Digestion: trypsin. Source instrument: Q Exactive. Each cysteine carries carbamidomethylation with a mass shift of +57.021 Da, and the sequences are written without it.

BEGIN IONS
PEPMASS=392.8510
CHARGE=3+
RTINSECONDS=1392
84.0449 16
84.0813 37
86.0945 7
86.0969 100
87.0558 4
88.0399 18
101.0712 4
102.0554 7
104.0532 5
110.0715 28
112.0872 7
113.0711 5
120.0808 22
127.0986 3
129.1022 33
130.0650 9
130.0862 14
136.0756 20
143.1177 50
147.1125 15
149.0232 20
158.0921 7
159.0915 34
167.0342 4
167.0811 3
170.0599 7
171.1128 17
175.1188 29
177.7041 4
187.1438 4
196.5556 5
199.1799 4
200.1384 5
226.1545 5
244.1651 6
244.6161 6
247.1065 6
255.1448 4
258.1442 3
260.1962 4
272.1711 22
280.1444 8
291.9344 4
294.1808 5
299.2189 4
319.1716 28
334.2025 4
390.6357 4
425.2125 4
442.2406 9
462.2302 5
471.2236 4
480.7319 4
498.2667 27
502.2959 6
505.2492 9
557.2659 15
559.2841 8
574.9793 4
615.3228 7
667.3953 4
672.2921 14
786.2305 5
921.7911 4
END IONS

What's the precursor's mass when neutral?
Using (m/z − 1.00728) × 3, the mass is 1175.531 Da.

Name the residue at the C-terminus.
Residue: arginine (R).

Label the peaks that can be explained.
175.1188 (y1), 319.1716 (y3), 505.2492 (y4), 442.2406 (b4), 557.2659 (b5), 672.2921 (b6), 158.0921 (y1-NH3), 244.6161 (y4-NH3++), 120.0808 (b2-NH3++), 425.2125 (b4-NH3), 299.2189 (a3), 88.0399 (imm(D)), 112.0872 (imm(R-NH3)), 159.0915 (imm(W))

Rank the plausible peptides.
RVADDDWGSR, very high

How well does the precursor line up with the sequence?
Error in ppm: -0.7 (calculated m/z 392.8513).

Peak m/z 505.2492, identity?
m/z 505.2492: y4, the last 4 residues (WGSR), charge 1+.

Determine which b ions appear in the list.
b4, b5 and b6.

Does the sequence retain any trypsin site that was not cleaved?
1 altogether: after R1.